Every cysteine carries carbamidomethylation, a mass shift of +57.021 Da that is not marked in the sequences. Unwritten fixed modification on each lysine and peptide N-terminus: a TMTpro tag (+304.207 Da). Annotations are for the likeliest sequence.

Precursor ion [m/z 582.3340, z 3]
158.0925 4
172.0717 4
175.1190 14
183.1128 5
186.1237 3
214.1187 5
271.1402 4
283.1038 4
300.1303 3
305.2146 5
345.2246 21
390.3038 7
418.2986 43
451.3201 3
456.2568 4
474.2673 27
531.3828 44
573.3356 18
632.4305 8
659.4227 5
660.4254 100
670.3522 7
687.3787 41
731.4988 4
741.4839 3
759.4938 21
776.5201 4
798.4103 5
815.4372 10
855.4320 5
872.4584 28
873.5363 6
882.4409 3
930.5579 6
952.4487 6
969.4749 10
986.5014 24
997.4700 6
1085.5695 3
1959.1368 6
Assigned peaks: {"y1 +R": 175.1190, "y3 +GL": 345.2246, "y4 +E": 474.2673, "y5 +V": 573.3356, "y6 +N": 687.3787, "y7 +Q": 815.4372, "y8 +G": 872.4584, "y9 +N": 986.5014, "y10 +V": 1085.5695, "b1 +L": 418.2986, "b2 +I": 531.3828, "b3 +E": 660.4254, "b4 +V": 759.4938, "b5 +N": 873.5363, "b6 +G": 930.5579, "y1-17": 158.0925, "y4-18": 456.2568, "y6-17": 670.3522, "y7-17": 798.4103, "y8-17": 855.4320, "y9-17": 969.4749, "b4-18": 741.4839, "a1": 390.3038, "a3": 632.4305, "a4": 731.4988, "internal NG": 172.0717, "internal VN-28": 186.1237, "internal VN": 214.1187, "internal VNG": 271.1402, "internal NGQ": 300.1303, "whole tag": 305.2146}
Assignment: LIEVNGQNVEGLR [99%]
Mods: only the fixed ones
Calculated mass: 1743.9804 Da
Error: -0.1 ppm
Matched intensity: 92%
Bonds covered: 11 of 12
Protein match: Na(+)/H(+) exchange regulatory cofactor NHE-RF2 (Nherf2, Q920G2)

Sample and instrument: This one is from Rattus norvegicus. Experimental condition: material: hippocampus; time: young adult (8 weeks old at start); tmt mix: ethanol gavage and water gavage rats; fraction: 1. The digest was prepared with trypsin. Acquisition instrument: Q Exactive HF.